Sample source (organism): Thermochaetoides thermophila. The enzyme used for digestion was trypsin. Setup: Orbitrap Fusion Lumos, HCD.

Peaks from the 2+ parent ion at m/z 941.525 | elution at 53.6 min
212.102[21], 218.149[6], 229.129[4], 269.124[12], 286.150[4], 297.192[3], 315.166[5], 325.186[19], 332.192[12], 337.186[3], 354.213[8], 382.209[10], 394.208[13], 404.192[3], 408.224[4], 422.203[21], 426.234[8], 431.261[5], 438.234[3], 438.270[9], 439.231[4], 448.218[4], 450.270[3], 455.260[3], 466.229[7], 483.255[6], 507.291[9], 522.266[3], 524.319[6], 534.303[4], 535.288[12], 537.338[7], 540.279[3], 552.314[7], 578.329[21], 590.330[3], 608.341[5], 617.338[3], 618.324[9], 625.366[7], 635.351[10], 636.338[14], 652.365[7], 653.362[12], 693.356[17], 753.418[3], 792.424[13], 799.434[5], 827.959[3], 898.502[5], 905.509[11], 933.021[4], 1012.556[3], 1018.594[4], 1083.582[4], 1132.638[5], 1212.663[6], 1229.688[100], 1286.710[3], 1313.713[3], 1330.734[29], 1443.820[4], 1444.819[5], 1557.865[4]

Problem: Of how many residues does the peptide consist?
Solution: Residues: 18.

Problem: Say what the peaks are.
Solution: 218.149 y2 | 332.192 y3 | 431.261 y4 | 578.329 y5 | 693.356 y6 | 792.424 y7 | 905.509 y8 | 1018.594 y9 | 1132.638 y10 | 1229.688 y11 | 1330.734 y12 | 1443.820 y13 | 1557.865 y14 | 827.959 y15^2+ | 325.186 b4 | 439.231 b5 | 552.314 b6 | 653.362 b7 | 315.166 y3-NH3 | 1212.663 y11-NH3 | 1313.713 y12-NH3 | 422.203 b5-NH3 | 534.303 b6-H2O | 535.288 b6-NH3 | 635.351 b7-H2O | 636.338 b7-NH3 | 1286.710 b13-H2O | 297.192 a4 | 524.319 a6 | 625.366 a7 | 212.102 int(PN) | 269.124 int(GPN) | 382.209 int(LGPN) | 426.234 int(PNLT) | 438.270 int(PNLL) | 537.338 int(PNLLV) | 652.365 int(PNLLVD) | 1444.819 y13 isotope

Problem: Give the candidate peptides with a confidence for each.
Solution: GLGPNLTPNLLVDFVNAK [firm, 99%]

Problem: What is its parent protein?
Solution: Dolichyl-diphosphooligosaccharide--protein glycosyltransferase subunit WBP1 (CTHT_0008130, G0RZZ1, Chaetomium thermophilum), residues 91 to 108.